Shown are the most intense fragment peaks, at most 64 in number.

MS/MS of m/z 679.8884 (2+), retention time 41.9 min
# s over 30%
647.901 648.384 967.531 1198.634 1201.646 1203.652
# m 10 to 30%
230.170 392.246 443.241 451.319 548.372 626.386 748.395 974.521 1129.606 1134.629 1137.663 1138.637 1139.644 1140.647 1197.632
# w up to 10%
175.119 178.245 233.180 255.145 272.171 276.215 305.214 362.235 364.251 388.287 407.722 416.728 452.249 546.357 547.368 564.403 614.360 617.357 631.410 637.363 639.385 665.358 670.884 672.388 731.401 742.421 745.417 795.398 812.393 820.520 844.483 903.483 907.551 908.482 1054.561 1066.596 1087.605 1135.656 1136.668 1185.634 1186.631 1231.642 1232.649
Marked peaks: y1+ 175.119 | y2+ 272.171 | y6+ 614.360 | y7+ 742.421 | y9+ 967.531 | b1+ 392.246 | b3+ 617.357 | b4+ 745.417 | b6+ 903.483 | b7+ 974.521 | b8+ 1087.605 | y2-NH3+ 255.145 | a1+ 364.251 | precursor-H2O++ 670.884 | whole tag 305.214
Suggested sequence: (tmtpro)-SPQQSAALPR (prob. 99%)
Formula: C52[13C]7H100N16[15N]2O18; Matched intensity: 17%; Protein match: Condensin-2 complex subunit H2 (NCAPH2, Q6IBW4); Position in protein: 284-293; Organism: Homo sapiens; Measured neutral mass: 1357.762 Da; Order not shown by the fragments: P2-Q3, S5-A6

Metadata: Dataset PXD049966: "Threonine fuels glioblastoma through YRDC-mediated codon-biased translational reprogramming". Sample origin: Homo sapiens. The study asks how threonine and the tRNA t6A-modifying enzyme YRDC support elevated translation in glioblastoma stem cells. Proteomes of patient-derived glioblastoma stem cells grown in control or threonine-altered medium were compared using multiplexed TMTpro labelling. Digestion protease: trypsin. Recorded with HCD fragmentation (instrument: Orbitrap Fusion Lumos).